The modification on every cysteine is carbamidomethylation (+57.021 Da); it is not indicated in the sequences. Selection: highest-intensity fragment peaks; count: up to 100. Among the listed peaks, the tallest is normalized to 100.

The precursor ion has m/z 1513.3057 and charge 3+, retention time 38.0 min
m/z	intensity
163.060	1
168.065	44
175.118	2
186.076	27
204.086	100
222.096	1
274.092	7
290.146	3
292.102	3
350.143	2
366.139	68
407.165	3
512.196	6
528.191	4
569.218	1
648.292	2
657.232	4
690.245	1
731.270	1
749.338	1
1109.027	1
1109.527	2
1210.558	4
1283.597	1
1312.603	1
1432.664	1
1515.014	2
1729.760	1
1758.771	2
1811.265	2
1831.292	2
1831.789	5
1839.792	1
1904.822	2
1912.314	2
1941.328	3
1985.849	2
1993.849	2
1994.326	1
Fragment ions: -
Peptide: unknown
Measured neutral mass: 4536.895 Da

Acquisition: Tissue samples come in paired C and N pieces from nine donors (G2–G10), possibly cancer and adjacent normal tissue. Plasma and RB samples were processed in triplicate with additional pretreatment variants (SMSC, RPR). Digest: trypsin. MS2 fragmentation method: HCD.